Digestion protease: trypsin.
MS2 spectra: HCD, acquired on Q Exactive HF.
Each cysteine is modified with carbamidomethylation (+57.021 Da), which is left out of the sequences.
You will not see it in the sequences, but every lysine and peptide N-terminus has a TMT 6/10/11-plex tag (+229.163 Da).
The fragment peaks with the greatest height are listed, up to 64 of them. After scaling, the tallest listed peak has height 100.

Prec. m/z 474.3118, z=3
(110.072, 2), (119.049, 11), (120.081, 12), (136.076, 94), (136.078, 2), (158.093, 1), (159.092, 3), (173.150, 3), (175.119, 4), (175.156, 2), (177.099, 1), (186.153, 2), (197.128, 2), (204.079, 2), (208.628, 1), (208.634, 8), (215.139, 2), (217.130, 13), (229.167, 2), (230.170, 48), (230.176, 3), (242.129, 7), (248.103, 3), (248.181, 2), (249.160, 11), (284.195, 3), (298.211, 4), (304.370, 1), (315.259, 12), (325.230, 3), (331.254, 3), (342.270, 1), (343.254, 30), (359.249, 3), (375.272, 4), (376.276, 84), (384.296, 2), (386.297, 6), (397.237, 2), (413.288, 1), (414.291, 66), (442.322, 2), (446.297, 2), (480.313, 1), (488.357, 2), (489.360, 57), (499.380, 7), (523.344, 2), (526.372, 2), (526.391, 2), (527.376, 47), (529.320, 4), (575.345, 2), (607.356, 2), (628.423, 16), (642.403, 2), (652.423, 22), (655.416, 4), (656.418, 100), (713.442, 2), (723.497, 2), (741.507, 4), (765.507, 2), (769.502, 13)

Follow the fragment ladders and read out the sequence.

Neutral precursor mass: 1419.914 Da, from m/z 474.3118 at charge 3+.

With water plus a proton (19.018) as the starting point, the y ladder from the C-terminus reads:
y1 376.276: +357.258 = K(+229.16)
y2 489.360: +113.084 = L/I
y3 652.423: +163.063 = Y
y4 765.507: +113.084 = L/I
Difference between MH+ and the last y ion: 655.41 = an unassigned stretch

Series: b; read from: N-terminus; start: a proton (1.007):
b1 343.254: +342.247 = L/I with the terminal +229.16
b2 414.291: +71.037 = A
b3 527.376: +113.085 = L/I
b4 656.418: +129.042 = E
b5 769.502: +113.084 = L/I
MH+ less water exceeds the last b ion by 633.41, corresponding to an unassigned stretch

The assignment is IAIEIYLK, and calculation gives its mass as 1419.911 Da. The mass differences alone cannot distinguish L from I.

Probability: 99%
Interpreted peaks: 656.42 -> b4, 136.08 -> immonium Y, 376.28 -> y1, 414.29 -> b2, 489.36 -> y2, 230.17 -> intact tag, 527.38 -> b3, 343.25 -> b1, 652.42 -> y3, 628.42 -> a4, 769.50 -> b5, 315.26 -> a1, 499.38 -> a3, 386.30 -> a2, 741.51 -> a5, 359.25 -> y1-NH3, 765.51 -> y4